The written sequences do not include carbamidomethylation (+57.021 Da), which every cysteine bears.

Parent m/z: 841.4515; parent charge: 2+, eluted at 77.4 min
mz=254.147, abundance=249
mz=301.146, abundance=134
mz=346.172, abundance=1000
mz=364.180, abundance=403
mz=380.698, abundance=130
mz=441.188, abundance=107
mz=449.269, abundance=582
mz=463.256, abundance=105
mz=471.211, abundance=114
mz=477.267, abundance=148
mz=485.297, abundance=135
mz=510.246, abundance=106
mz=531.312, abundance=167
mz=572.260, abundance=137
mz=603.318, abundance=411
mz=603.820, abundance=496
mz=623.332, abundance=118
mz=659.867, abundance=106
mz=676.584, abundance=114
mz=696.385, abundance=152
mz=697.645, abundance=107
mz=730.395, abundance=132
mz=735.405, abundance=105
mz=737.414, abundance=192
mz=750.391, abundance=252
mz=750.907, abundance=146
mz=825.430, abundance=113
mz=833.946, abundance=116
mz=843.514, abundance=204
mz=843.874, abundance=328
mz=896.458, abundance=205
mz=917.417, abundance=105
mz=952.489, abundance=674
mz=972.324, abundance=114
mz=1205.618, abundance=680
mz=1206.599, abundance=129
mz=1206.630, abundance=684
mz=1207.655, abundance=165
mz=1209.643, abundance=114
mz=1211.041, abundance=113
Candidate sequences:
1) LSYLPGVSELLEAYK [strong, 90%]
Elemental formula: C79H124N16O24
Precursor mass error: -5.3 ppm
Intensity explained: 60%
Backbone bonds with an ion: 5 of 14
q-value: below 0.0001
Observed mass: 1680.888 Da
Order not shown by the fragments: L1-Y3, P5-V7, S8-L10, E12-K15
Assignments: internal PGV = 254.147, b3-H2O+ = 346.172, b3+ = 364.180, a4+ = 449.269, b4+ = 477.267, y4+ = 510.246, y11++ = 603.318, y11++ M+1 = 603.820, y5+ = 623.332, y12++ = 659.867, b7+ = 730.395, y8+ = 952.489, y11+ = 1205.618, y11+ M+1 = 1206.630

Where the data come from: Sample conditions: organism: Macaca fascicularis; material: sperm. The peptides come from proteins digested with trypsin. Measured on timsTOF Pro.